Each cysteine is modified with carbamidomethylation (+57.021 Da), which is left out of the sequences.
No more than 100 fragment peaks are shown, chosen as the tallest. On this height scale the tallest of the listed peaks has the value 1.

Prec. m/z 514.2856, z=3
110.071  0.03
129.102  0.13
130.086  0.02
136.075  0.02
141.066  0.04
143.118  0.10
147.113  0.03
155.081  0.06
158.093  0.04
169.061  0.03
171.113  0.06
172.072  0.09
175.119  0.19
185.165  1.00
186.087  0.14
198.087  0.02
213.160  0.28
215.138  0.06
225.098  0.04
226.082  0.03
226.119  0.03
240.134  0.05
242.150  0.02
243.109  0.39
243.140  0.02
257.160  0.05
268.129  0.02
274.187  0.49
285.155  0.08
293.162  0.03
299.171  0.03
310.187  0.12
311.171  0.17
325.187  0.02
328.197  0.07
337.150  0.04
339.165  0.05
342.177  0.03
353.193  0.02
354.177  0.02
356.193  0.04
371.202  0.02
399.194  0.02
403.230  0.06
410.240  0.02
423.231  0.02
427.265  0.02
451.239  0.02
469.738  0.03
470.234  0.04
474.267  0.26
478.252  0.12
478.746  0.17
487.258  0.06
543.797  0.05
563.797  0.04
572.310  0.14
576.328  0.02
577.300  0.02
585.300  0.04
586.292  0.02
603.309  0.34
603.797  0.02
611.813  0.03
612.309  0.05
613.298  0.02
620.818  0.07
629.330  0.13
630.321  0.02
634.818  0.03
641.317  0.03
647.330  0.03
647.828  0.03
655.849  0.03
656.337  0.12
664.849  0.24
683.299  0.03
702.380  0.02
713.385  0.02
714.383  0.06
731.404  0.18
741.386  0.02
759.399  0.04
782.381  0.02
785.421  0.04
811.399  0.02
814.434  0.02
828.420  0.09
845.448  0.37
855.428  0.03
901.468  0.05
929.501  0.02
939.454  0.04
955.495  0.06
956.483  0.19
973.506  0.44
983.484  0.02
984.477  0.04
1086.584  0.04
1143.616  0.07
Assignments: y1 (175.119); y2 (274.187); y3 (403.230); y4 (474.267); y5 (603.309); y6 (731.404); y7 (845.448); y7(2+) (423.231); y8 (973.506); y8(2+) (487.258); y9 (1086.584); y9(2+) (543.797); y10 (1143.616); y10(2+) (572.310); y11(2+) (629.330); y12(2+) (664.849); y13(2+) (714.383); b2 (213.160); y1-17 (158.093); y2-17 (257.160); y5-18 (585.300); y7-17 (828.420); y8-18 (955.495); y8-17 (956.483); y8-18(2+) (478.252); y8-17(2+) (478.746); y10-17(2+) (563.797); y11-17(2+) (620.818); y12-18(2+) (655.849); y12-17(2+) (656.337); a2 (185.165); internal VA-28 (143.118); internal VA (171.113); internal NG (172.072); internal AN (186.087); internal IQ (242.150); internal QN (243.109); internal VAN (285.155); internal GIQ (299.171); internal VANG (342.177); internal IQN (356.193); internal QNK (371.202)
ID: LVANGIQNKEAEVR
Est. probability: 0.99
Formula: C65H113N21O22
Calculated monoisotopic mass: 1539.8369 Da
Explained intensity: 76%
Observed mass: 1539.835 Da

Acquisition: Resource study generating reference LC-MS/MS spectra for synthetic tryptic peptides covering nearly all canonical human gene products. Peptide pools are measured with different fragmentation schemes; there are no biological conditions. Conditions of this sample: run type: standard. For these spectra the fragmentation method was HCD. The peptides are synthetic standards.